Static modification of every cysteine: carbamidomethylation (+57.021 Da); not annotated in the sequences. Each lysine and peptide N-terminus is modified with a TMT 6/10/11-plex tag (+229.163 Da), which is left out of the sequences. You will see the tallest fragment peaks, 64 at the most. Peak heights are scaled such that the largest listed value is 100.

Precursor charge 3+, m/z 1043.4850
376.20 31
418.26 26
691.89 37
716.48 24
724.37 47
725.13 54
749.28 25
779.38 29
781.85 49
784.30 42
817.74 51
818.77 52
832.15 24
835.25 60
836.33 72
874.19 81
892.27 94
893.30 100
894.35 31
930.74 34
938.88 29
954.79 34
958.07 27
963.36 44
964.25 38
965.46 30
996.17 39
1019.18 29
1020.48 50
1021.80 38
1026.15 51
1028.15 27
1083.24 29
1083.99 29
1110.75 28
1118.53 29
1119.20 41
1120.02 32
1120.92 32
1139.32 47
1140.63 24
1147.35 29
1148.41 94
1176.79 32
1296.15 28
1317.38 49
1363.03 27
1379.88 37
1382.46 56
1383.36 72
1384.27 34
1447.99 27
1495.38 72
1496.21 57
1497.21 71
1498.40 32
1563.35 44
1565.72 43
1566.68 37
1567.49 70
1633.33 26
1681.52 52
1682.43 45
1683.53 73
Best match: SFDSLTGCGDIIADPEEEAGPSCDK
Probability correct: 90%
Next best: nothing close
Mods: only the fixed ones | Precursor mass error: -1.1 ppm | Intensity explained: 27% | Bonds covered: 12 of 24 | Protein: APC membrane recruitment protein 2 (Amer2, Q8CCJ4) | Organism: Mus musculus | Precursor neutral mass: 3127.433 Da
Peak labels: 376.20 = y1, 418.26 = y5^2, 724.37 = y11^2, 779.38 = b5, 781.85 = y12^2, 784.30 = b13^2, 817.74 = y13^2, 832.15 = b14-H2O^2, 835.25 = y5, 892.27 = y6, 930.74 = y15^2, 954.79 = b16^2, 963.36 = y7, 1019.18 = b17^2, 1083.99 = b18^2, 1119.20 = b19^2, 1147.35 = b20^2, 1382.46 = b11

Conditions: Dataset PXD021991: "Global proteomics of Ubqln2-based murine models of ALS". The study covers Homo sapiens and Mus musculus. The sample: material: hippocampus; tmt channels: Ubqln2 knockout and wild type littermates mixed; method: TMT10-plex SPS-MS3, Orbitrap Fusion; fraction: 9. Digestion enzyme: trypsin. Tandem mass spectra were obtained by CID. Fragment tolerance: 0.5 m/z.